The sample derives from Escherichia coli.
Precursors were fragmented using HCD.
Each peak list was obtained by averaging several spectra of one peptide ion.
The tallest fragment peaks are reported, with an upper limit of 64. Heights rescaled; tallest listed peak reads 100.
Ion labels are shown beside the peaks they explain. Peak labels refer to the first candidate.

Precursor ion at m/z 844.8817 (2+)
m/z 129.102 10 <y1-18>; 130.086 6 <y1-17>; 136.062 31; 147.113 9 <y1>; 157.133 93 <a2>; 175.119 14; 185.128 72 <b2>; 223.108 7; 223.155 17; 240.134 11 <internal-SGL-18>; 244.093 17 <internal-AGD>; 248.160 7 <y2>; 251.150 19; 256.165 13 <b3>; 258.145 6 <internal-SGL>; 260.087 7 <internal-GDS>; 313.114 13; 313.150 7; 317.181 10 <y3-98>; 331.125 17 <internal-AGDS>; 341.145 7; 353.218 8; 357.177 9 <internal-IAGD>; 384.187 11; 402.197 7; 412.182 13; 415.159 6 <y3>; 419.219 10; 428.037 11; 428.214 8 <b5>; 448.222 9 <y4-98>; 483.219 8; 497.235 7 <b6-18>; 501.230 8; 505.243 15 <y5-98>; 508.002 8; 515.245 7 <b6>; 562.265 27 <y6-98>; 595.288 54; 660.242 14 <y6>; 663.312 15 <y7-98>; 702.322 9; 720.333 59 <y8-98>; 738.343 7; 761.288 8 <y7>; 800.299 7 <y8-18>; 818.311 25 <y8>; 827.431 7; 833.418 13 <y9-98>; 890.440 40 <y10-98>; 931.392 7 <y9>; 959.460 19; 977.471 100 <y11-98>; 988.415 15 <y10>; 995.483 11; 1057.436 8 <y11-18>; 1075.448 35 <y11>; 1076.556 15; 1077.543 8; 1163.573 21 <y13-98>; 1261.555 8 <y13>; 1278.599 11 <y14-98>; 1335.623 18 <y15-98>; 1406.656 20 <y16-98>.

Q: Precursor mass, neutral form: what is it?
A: 1687.749 Da = 2 × (m/z − 1.00728).

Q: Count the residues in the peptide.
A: 18 residues long.

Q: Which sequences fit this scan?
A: AIAGDSVSGLGTGGMS[Phospho]TK
Reliability: 0.95